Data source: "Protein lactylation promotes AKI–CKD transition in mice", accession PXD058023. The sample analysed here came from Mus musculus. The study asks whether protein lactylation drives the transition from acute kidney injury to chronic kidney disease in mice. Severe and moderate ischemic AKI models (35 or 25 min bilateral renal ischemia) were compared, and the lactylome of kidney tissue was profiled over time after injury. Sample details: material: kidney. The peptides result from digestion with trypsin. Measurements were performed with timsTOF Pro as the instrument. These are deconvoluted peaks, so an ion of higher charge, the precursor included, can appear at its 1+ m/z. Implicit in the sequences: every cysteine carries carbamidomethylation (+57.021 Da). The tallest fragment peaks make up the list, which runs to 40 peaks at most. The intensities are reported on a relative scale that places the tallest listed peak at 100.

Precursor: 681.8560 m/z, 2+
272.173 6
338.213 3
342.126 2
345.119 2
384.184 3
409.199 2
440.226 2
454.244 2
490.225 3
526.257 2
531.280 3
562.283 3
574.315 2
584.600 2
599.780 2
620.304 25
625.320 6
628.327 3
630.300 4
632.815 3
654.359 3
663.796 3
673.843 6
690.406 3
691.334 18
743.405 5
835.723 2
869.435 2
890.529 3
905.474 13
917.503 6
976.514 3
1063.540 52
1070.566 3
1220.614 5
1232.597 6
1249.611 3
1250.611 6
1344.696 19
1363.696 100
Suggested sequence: LWSAK(hib)APNDFK
Estimated probability: 0.90
Alternative assignments: none
Modifications: hydroxyisobutyrylation on K5
Molecular formula: C64H95N15O18
Calculated mass: 1361.6980 Da
Neutral mass: 1361.697 Da
Order not shown by the fragments: P7-K11
Peaks accounted for: 620.304: y5; 691.334: y6; 905.474: y7; 976.514: y8; 1063.540: y9; 1249.611: y10; 625.320: y10^2+; 743.405: b6; 1232.597: y10-NH3; 440.226: b4-H2O; 654.359: b5-H2O; 526.257: b9-H2O^2+; 272.173: a2